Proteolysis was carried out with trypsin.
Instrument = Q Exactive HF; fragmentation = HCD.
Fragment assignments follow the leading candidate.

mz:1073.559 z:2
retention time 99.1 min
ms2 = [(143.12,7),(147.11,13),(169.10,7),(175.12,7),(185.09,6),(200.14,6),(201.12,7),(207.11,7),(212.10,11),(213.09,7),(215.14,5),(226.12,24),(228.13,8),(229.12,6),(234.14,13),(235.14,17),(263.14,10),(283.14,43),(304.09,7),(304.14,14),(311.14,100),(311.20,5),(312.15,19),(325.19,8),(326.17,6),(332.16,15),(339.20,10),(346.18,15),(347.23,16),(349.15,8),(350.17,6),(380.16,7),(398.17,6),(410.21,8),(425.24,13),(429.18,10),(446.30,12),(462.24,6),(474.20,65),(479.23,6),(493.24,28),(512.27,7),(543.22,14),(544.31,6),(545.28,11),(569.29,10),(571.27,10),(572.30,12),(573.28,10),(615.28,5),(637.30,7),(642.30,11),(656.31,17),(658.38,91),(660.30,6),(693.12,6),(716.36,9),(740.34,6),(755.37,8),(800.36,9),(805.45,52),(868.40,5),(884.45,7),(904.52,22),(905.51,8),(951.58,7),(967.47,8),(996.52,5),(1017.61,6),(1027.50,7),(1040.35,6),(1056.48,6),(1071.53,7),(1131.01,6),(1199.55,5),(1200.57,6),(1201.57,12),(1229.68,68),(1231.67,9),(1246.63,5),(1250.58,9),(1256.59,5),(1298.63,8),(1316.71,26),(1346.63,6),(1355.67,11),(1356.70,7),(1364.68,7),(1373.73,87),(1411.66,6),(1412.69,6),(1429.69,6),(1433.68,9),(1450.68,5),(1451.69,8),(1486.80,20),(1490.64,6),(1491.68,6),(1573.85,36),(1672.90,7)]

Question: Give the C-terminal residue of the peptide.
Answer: Lysine (K)

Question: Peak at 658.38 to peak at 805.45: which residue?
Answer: The two peaks differ by 147.07; this matches phenylalanine (F), residue mass 147.07.

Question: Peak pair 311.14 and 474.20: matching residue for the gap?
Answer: For a gap of 163.06, the match is tyrosine (Y), with residue mass 163.06.

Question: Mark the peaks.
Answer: y1 = 147.11 | y2 = 234.14 | y3 = 347.23 | y4 = 446.30 | y6 = 658.38 | y7 = 805.45 | y8 = 904.52 | y11 = 1229.68 | y12 = 1316.71 | y13 = 1373.73 | y14 = 1486.80 | y15 = 1573.85 | y16 = 1672.90 | b2 = 311.14 | b3 = 474.20 | b5 = 660.30 | y13-NH3 = 1356.70 | b5-H2O = 642.30 | b6-H2O = 755.37 | a2 = 283.14 | internal-SP = 185.09 | internal-SI = 201.12 | internal-PD = 213.09 | internal-DI = 229.12 | internal-YV-CO = 235.14 | internal-YV = 263.14 | internal-PDI = 326.17 | internal-YVS-H2O = 332.16 | internal-YVS = 350.17 | internal-FYV = 410.21 | internal-PDIV = 425.24 | internal-PDVIS = 512.27

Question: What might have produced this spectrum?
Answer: YFYVSIGSPDIVFPDVISK (0.99)

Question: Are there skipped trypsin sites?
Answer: The peptide contains none.

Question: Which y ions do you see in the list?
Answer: y1, y2, y3, y4, y6, y7, y8, y11, y12, y13, y14, y15 and y16.